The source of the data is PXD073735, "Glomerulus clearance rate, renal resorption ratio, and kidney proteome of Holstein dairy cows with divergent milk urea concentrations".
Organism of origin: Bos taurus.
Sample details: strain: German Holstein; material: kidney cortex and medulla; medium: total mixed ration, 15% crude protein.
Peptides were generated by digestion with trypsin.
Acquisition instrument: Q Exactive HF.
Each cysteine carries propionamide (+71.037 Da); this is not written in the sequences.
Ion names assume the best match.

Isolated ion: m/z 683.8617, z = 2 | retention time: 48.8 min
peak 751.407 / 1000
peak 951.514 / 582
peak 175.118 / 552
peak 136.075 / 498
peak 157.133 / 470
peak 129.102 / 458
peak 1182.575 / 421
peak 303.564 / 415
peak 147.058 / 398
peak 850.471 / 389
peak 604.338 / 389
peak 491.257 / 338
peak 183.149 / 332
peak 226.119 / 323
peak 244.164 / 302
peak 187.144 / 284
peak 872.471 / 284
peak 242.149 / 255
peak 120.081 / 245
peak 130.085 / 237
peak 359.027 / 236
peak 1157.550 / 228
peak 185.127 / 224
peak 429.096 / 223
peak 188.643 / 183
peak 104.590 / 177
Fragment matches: 175.118 y1 +R, 491.257 y5, 604.338 y6 +I, 751.407 y7 +F, 850.471 y8 +V, 951.514 y9 +T, 1182.575 y11 +GC, 185.127 b2 +LA, 242.149 b3 +G, 157.133 a2, 120.081 imm(F)
ID: LAGCTVFITGASR (99%)
Mods: only the fixed ones
Chemical formula: C59H99N17O18S
Calculated mass: 1365.7075 Da
Explained intensity: 52%
Cleavages seen: 8 of 12
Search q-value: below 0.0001
Species: Bos taurus
Observed mass: 1365.709 Da
Order taken from the database: L1-A2, T9-S12